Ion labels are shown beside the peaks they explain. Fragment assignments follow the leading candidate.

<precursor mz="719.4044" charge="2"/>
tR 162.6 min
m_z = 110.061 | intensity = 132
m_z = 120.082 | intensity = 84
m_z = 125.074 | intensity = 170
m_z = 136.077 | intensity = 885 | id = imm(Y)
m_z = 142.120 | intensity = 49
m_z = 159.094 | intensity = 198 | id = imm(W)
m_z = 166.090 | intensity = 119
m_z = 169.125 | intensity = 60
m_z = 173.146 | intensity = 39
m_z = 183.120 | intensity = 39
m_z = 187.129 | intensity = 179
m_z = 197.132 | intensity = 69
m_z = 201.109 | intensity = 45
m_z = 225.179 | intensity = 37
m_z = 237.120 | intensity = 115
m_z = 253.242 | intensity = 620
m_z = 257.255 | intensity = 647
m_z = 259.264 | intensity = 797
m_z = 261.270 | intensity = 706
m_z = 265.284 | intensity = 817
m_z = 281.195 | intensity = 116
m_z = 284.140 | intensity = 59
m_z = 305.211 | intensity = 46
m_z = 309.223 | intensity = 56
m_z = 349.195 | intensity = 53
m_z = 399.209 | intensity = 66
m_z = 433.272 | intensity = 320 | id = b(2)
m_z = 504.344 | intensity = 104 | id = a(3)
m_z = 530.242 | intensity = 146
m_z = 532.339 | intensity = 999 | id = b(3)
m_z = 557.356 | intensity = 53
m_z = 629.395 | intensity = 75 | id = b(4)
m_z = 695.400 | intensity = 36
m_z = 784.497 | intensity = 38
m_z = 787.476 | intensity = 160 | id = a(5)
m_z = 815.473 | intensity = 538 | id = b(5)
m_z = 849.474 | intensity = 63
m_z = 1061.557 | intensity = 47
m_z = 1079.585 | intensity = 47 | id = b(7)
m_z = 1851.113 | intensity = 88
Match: (tmtpro)-GAVPWYTINL, 0.95
PTMs: a TMTpro tag on the N-terminus
Elemental formula: C63[13C]7H105N13[15N]2O17
Calculated monoisotopic mass: 1436.7988 Da
Mass error: -3.2 ppm
Bond coverage: 5 of 9
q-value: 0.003
Source protein: Acid ceramidase (Asah1, A0A9J7EZ11)
Protein positions: 100-109
Taxon: Cricetulus griseus
Neutral mass: 1436.794 Da
Order not shown by the fragments: G1-A2, Y6-T7, I8-L10

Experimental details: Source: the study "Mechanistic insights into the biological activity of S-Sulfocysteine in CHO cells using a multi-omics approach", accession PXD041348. Species: Cricetulus griseus. Sample conditions: run type: fraction series; strain: CHO-K1 GS; material: cells; extract: tryptic peptides, high pH reversed-phase fraction; fraction: fraction 4. The digestion used trypsin. Instrument: timsTOF Pro.